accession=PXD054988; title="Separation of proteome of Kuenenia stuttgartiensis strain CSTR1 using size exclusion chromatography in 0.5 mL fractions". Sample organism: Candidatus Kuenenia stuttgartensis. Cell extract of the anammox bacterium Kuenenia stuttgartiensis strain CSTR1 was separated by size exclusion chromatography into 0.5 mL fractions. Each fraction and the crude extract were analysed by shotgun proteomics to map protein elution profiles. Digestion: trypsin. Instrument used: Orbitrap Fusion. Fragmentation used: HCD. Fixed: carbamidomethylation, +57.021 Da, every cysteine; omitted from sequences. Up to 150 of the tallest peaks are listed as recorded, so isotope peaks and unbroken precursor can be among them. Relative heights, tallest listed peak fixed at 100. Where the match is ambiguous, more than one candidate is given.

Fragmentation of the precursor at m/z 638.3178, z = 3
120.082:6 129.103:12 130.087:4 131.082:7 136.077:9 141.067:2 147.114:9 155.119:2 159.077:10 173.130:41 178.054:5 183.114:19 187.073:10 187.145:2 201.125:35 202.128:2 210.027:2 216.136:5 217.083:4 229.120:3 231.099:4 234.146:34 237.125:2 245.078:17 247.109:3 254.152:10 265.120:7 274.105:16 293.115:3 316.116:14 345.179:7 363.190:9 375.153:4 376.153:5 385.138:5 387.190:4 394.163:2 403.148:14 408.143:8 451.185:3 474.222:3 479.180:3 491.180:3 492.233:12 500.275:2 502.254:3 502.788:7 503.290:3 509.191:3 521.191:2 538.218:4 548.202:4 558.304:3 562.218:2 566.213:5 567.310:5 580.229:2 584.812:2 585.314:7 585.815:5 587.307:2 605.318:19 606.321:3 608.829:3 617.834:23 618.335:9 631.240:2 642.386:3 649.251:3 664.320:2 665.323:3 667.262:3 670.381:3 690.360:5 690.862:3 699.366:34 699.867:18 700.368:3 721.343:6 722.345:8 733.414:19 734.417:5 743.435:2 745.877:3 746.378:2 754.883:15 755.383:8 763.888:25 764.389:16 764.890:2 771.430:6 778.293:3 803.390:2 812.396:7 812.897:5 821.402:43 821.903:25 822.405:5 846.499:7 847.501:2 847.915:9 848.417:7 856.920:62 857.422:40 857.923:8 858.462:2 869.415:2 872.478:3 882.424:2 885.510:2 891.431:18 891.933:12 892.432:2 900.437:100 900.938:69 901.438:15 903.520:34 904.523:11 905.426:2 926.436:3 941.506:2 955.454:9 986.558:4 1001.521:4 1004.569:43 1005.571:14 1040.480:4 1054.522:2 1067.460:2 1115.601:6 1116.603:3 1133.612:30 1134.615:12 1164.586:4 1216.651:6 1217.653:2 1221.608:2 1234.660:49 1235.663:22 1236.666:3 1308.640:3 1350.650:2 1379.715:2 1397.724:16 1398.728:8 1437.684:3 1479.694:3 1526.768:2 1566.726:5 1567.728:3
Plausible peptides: {"ISADEYTETGLKLEESK": "99%"}
Elemental formula: C82H133N19O33; Precursor neutral mass: 1911.932 Da; Residues whose order the peaks leave open: none
Assignments: 147.114 = y1; 234.146 = y2; 363.190 = y3; 492.233 = y4; 605.318 = y5; 733.414 = y6; 846.499 = y7; 903.520 = y8; 1004.569 = y9; 502.788 = y9^2; 1133.612 = y10; 567.310 = y10^2; 1234.660 = y11; 617.834 = y11^2; 1397.724 = y12; 699.366 = y12^2; 1526.768 = y13; 763.888 = y13^2; 821.402 = y14^2; 856.920 = y15^2; 900.437 = y16^2; 201.125 = b2; 387.190 = b4; 1067.460 = b10; 1308.640 = b12; 129.103 = y1-H2O; 130.087 = y1-NH3; 216.136 = y2-H2O; 345.179 = y3-H2O; 474.222 = y4-H2O; 587.307 = y5-H2O; 885.510 = y8-H2O; 986.558 = y9-H2O; 1115.601 = y10-H2O; 558.304 = y10-H2O^2; 1216.651 = y11-H2O; 608.829 = y11-H2O^2; 1379.715 = y12-H2O; 690.360 = y12-H2O^2; 754.883 = y13-H2O^2; 812.396 = y14-H2O^2; 847.915 = y15-H2O^2; 891.431 = y16-H2O^2; 183.114 = b2-H2O; 254.152 = b3-H2O; 173.130 = a2; 131.082 = internal-SA-CO; 141.067 = internal-SA-H2O; 159.077 = internal-SA; 187.073 = internal-AD; 217.083 = internal-ES; 231.099 = internal-TE; 237.125 = internal-YT-CO; 245.078 = internal-DE; 247.109 = internal-YT-H2O; 265.120 = internal-YT; 274.105 = internal-SAD; 293.115 = internal-EY; 316.116 = internal-ADE; 376.153 = internal-EYT-H2O; 394.163 = internal-EYT; 403.148 = internal-SADE; 408.143 = internal-DEY; 479.180 = internal-ADEY; 500.275 = internal-KLEE; 509.191 = internal-DEYT; 136.077 = imm Y; 202.128 = b2 13C; 503.290 = y9^2 13C; 606.321 = y5 13C; 618.335 = y11^2 13C; 690.862 = y12-H2O^2 13C; 699.867 = y12^2 13C; 700.368 = y12^2 13C2; 734.417 = y6 13C; 755.383 = y13-H2O^2 13C; 764.389 = y13^2 13C; 764.890 = y13^2 13C2; 812.897 = y14-H2O^2 13C; 821.903 = y14^2 13C; 822.405 = y14^2 13C2; 847.501 = y7 13C; 848.417 = y15-H2O^2 13C; 857.422 = y15^2 13C; 857.923 = y15^2 13C2; 891.933 = y16-H2O^2 13C; 892.432 = y16-H2O^2 13C2; 900.938 = y16^2 13C; 901.438 = y16^2 13C2; 904.523 = y8 13C; 1005.571 = y9 13C; 1116.603 = y10-H2O 13C; 1134.615 = y10 13C; 1217.653 = y11-H2O 13C; 1235.663 = y11 13C; 1236.666 = y11 13C2; 1398.728 = y12 13C